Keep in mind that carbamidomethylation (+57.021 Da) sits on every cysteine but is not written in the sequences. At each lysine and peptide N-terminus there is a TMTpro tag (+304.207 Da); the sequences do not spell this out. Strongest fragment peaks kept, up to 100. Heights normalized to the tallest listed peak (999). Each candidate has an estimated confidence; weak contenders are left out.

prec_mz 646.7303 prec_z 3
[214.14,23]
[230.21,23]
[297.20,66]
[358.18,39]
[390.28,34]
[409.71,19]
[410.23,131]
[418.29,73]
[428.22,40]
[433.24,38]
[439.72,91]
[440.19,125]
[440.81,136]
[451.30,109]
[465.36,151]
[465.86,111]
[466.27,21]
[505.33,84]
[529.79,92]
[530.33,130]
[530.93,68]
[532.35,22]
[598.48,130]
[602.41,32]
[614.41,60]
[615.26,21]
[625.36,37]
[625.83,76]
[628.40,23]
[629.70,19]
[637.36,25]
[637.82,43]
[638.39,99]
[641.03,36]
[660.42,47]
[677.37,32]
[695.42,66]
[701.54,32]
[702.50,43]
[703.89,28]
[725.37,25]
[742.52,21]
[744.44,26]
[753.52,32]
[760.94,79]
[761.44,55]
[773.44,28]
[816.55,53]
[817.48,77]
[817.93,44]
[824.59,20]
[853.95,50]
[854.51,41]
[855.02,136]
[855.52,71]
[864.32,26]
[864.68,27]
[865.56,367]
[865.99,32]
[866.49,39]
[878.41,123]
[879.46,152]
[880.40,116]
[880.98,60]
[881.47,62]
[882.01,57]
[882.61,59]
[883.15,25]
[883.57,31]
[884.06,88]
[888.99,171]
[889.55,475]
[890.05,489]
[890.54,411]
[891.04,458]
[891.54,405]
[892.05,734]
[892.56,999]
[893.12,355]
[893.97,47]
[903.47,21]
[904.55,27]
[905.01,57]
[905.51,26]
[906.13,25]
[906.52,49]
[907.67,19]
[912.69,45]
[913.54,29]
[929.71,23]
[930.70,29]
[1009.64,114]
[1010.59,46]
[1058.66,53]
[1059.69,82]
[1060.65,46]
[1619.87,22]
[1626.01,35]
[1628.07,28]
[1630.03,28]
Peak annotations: 390.28 [a1], 418.29 [b1], 451.30 [y1], 465.36 [b5++], 532.35 [b2], 614.41 [y2], 615.26 [y2 13C], 660.42 [b3], 703.89 [y9++], 725.37 [y3-NH3], 742.52 [y3], 744.44 [b10++], 760.94 [y10++], 773.44 [b4], 855.52 [y4], 929.71 [b5], 1009.64 [y6], 1010.59 [y6 13C]
Candidate peptides:
* LNQIRPGLQYK: strong
Chemical formula: C76[13C]14H150N20[15N]4O22; Calculated mass: 1937.1708 Da; Precursor error: -0.9 ppm; Matched intensity: 10%; Bond coverage: 9 of 10; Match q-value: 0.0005; Protein: Spermatid perinuclear RNA-binding protein (STRBP, Q96SI9); Protein positions: 395-405; Residues the ladder does not order: P6-G7

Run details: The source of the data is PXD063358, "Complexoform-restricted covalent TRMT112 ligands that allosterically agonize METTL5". The sample was prepared from Homo sapiens. Recorded for this sample: strain: Ramos; material: cells; extract: streptavidin enrichment of probe-labelled proteins (protein-directed ABPP); method: TMT multiplex, MS3, Orbitrap; multiplexed conditions: DMSO or competitors FWG-1A, FWG-1B, FWG-2A, FWG-2B (50 µM, 3 h) followed by alkyne probes FWG-3A, FWG-3B, FWG-4A, FWG-4B (10 µM, 1 h); fraction: 02. The protease here was trypsin. MS2 fragmentation method: CID. Fragment masses are of low resolution, good to about 0.5 m/z.